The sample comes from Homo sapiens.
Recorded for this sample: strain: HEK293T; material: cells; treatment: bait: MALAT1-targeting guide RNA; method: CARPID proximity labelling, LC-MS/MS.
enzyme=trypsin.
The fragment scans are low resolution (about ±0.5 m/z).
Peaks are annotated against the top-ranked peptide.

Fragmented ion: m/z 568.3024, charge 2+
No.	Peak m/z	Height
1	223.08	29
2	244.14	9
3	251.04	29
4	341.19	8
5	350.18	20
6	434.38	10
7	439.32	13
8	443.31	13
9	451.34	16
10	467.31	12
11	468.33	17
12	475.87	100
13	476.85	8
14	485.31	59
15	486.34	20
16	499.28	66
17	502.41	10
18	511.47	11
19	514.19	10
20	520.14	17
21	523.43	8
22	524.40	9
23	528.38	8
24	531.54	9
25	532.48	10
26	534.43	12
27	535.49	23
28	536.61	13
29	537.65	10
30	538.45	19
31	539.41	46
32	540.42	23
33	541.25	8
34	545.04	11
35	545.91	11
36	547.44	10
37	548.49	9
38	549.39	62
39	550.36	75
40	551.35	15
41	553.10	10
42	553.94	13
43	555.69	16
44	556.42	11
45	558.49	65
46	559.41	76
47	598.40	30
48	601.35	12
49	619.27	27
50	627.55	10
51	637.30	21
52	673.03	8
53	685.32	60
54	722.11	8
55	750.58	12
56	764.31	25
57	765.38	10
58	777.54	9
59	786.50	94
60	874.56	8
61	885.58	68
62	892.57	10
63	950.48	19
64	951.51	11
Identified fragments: {"244.14": "y2 +PK", "499.28": "y5 +PSA", "598.40": "y6 +V", "685.32": "y7 +S", "786.50": "y8 +T", "885.58": "y9 +V", "443.31": "y9++", "251.04": "b2 +SY", "350.18": "b3 +V", "451.34": "b4 +T", "538.45": "b5 +S", "637.30": "b6 +V", "892.57": "b9 +PSA", "619.27": "b6-H2O", "223.08": "a2", "559.41": "precursor-H2O++"}
ID: SYVTSVPSAPK
Posterior probability: 0.99
Theoretical neutral mass: 1134.5921 Da; Bond coverage: 6 of 10; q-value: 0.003; Protein match: Chromatin assembly factor 1 subunit A (CHAF1A, Q13111); Residues: 840-850; Precursor neutral mass: 1134.590 Da; Cleavage: one end was not made by the enzyme; Order not shown by the fragments: S1-Y2, P7-A9, P10-K11